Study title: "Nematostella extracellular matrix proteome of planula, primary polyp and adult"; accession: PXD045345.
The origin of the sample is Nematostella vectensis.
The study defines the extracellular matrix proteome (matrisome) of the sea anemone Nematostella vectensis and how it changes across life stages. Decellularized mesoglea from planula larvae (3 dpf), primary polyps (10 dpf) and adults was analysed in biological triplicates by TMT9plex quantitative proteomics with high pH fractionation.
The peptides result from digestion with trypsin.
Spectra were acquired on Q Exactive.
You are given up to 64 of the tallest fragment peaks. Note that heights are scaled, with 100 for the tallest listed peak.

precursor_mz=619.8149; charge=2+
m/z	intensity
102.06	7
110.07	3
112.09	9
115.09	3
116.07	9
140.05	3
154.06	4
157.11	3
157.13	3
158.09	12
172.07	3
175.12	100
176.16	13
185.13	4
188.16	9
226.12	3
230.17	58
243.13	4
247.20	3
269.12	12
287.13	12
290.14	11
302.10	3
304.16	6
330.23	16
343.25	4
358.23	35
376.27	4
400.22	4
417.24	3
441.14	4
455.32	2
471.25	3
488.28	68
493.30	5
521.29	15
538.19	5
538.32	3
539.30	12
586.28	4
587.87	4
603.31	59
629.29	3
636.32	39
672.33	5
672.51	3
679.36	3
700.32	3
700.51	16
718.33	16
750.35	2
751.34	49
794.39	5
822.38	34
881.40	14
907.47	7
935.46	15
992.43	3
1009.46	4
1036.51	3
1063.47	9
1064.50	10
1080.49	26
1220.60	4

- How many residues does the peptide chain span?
  8 residues.

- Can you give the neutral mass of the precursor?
  1237.615 Da. Working: subtract the proton mass 1.00728 from the m/z, then multiply by 2.

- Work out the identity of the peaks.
  175.12: y1 +R
304.16: y2 +E
417.24: y3 +L
488.28: y4 +A
603.31: y5 +D
718.33: y6 +N[Deamidated]
881.40: y7 +Y
358.23: b1 +[TMT6plex]-Q
521.29: b2 +Y
636.32: b3 +N[Deamidated]
751.34: b4 +D
822.38: b5 +A
935.46: b6 +L
1064.50: b7 +E
157.11: y1-H2O
158.09: y1-NH3
287.13: y2-NH3
400.22: y3-NH3
471.25: y4-NH3
586.28: y5-NH3
700.32: y6-H2O
330.23: a1
493.30: a2
794.39: a5
907.47: a6
1036.51: a7
157.13: internal AL-CO
185.13: internal AL
243.13: internal LE
302.10: internal N[Deamidated]DA
102.06: imm E
112.09: imm R-NH3
230.17: tag ion

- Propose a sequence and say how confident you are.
  [TMT6plex]-QYN[Deamidated]DALER (99%)

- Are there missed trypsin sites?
  No site was missed.

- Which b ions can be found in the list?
  b1, b2, b3, b4, b5, b6 and b7.